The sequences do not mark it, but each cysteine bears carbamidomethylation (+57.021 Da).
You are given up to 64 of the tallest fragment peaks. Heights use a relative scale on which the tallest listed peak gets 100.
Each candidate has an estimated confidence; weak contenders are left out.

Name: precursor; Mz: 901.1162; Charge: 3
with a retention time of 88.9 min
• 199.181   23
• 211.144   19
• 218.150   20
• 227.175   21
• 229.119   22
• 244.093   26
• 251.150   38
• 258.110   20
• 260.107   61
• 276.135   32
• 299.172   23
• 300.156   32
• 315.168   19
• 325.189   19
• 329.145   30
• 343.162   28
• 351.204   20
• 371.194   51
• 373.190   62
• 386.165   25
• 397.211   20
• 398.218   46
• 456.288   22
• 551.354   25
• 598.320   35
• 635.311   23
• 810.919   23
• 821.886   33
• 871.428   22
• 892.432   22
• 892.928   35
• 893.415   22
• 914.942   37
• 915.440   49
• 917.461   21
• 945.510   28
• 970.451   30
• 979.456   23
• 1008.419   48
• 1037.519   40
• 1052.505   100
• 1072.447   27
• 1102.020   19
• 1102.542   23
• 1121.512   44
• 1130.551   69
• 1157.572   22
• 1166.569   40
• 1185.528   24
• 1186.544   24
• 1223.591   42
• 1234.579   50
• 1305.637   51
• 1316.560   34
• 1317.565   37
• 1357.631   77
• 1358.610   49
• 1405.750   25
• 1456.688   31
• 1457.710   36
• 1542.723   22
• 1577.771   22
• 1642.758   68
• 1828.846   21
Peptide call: AALDAGVFQSVWVSTDHDEIENVAK
Posterior probability: 0.99
Not ruled out: none
PTMs: none
Calculated monoisotopic mass: 2700.3031 Da
Backbone bonds with an ion: 12 of 24
Protein: N-acylneuraminate cytidylyltransferase (Cmas, Q99KK2)
Protein's organism: Mus musculus
Precursor neutral mass: 2700.327 Da
Interpreted peaks: y(2) 218.150, internal DAG 244.093, internal ALD 300.156, internal QSV 315.168, internal ENV 343.162, b(4) 371.194, b(7) 598.320, y(14)^2 821.886, y(15)^2 871.428, b(17)^2 892.928, y(16)^2 914.942, y(16)^2 isotope 915.440, y(8) 917.461, y(17)-17^2 970.451, y(18)^2 1052.505, y(19)^2 1102.020, y(20)^2 1130.551, y(21)-17^2 1157.572, y(22)^2 1223.591, y(12) 1357.631, y(13) 1456.688, y(14) 1642.758, y(16) 1828.846
Looks chimeric with: MQLIMLCYNPDFEK (2+), giving b(2) 260.107, b(3) 373.190, y(8) 1072.447, y(9) 1185.528, y(10) 1316.560

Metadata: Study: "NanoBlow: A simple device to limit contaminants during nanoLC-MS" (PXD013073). Sample species: Mus musculus. The study tests a simple gas-curtain device (NanoBlow) that keeps contaminant ions out of the mass spectrometer inlet during nanoLC-MS. A mouse brain tryptic digest was injected repeatedly at two peptide loads to follow contaminant build-up and peptide identifications over many injections. Recorded for this sample: material: brain tryptic digest; dose: 100 ng peptide injected. Enzyme used for proteolysis: trypsin. The spectra come from Q Exactive, and fragmentation was by HCD.